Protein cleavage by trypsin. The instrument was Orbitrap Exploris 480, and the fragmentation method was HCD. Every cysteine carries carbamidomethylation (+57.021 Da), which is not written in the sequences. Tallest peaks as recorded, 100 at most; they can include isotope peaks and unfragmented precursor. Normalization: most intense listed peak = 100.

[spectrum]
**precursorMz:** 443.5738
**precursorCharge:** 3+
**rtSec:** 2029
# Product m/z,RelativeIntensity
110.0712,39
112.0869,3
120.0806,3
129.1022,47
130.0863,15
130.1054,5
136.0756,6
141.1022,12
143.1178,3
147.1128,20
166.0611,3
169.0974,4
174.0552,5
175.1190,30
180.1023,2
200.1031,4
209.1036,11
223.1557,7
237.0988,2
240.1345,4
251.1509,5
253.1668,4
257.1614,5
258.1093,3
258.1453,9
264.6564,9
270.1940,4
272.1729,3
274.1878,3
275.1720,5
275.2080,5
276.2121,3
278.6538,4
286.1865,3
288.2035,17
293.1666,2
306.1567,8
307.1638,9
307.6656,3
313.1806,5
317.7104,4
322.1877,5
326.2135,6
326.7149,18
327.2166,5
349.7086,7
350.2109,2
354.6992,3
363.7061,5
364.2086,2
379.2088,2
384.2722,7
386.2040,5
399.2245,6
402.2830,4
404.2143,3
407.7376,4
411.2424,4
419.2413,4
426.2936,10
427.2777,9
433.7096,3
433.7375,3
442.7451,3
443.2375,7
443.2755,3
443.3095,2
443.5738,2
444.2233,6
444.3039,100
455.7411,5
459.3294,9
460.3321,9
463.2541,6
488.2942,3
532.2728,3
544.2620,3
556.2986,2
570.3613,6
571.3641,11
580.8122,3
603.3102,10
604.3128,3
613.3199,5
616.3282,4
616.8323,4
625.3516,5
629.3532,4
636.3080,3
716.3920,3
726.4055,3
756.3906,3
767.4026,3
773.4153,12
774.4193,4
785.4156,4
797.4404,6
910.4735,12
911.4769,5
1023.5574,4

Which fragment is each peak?
110.0712 is imm(H) | 129.1022 is y1-H2O | 130.0863 is y1-NH3 | 130.1054 is y1-H2O iso1 | 141.1022 is a2 | 147.1128 is y1 | 169.0974 is b2 | 257.1614 is y2-H2O | 258.1453 is y2-NH3 | 275.1720 is y2 | 278.6538 is b5 2+ | 306.1567 is b3 | 307.1638 is b6 2+ | 307.6656 is b6 2+ iso1 | 322.1877 is AHI internal | 354.6992 is b7-H2O 2+ | 363.7061 is b7 2+ | 364.2086 is b7 2+ iso1 | 379.2088 is HGLA internal | 386.2040 is y3-H2O | 399.2245 is b8 2+ | 404.2143 is y3 | 419.2413 is b4 | 443.5738 is prec 3+ | 455.7411 is y8 2+ | 463.2541 is b9 2+ | 532.2728 is y4 | 556.2986 is b5 | 580.8122 is y10 2+ | 603.3102 is y5 | 604.3128 is y5 iso1 | 613.3199 is b6 | 616.3282 is y11 2+ | 616.8323 is y11 2+ iso1 | 716.3920 is y6 | 726.4055 is b7 | 756.3906 is y7-NH3 | 773.4153 is y7 | 774.4193 is y7 iso1 | 797.4404 is b8 | 910.4735 is y8 | 911.4769 is y8 iso1 | 1023.5574 is y9

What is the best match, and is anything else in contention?
PAHIHGLAQEQK, probability 0.99

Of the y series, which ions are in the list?
y1, y2, y3, y4, y5, y6, y7, y8, y9, y10 and y11.

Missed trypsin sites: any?
It has none.